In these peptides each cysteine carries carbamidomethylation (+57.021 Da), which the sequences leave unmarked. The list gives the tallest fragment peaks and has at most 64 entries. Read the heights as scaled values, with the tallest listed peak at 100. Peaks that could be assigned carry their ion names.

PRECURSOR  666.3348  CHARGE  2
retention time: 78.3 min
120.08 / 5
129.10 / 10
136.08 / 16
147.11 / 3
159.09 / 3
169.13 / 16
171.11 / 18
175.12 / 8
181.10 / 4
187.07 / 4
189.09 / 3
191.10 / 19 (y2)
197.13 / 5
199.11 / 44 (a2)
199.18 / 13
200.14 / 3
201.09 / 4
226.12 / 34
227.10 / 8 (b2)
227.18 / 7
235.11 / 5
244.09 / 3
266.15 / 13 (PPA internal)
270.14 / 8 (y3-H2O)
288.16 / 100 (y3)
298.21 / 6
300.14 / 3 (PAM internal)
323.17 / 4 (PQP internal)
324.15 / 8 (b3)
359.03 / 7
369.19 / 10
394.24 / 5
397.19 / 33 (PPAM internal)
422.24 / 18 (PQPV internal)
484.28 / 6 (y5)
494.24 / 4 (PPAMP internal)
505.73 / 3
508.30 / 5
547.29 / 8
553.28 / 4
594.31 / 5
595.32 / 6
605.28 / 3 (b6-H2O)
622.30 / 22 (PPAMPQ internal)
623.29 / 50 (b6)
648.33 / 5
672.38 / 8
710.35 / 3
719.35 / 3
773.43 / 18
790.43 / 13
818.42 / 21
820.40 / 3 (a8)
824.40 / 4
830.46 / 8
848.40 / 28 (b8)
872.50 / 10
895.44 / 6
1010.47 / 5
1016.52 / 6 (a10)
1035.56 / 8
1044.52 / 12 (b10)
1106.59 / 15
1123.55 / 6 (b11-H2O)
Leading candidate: PEPPAMPQPVPTA (prob. 99%)
Modified residues: none
Formula: C60H94N14O18S
Bonds covered: 6 of 12
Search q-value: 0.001
Protein match: Small ribosomal subunit protein uS3 (RPS3, P23396)
Location: 231-243
Stretches of unproven order: P1-E2, P4-M6, P7-Q8, P9-V10, T12-A13

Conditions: Material from Homo sapiens was analysed. Doxycycline-induced (1 µg/mL, 24 h) tagged SLC in HEK 293 cells; NP-40 lysis, StrepTactin pulldown, SDS elution, SP3 trypsin/Lys-C digestion, C18 stage-tip; label-free nano-LC-MS/MS on Q Exactive with 50 cm C18 column. Sample conditions: strain: HEK 293 Jump In T-REx; material: cells; genotype: overexpression of strep-HA-tagged SLC15A3; treatment: doxycycline induction; dose: 1 µg/mL doxycycline; time: 24 h induction; medium: high-glucose DMEM with 10% FBS; extract: StrepTactin affinity purification. Protease: trypsin. Data were collected with HCD fragmentation on Q Exactive.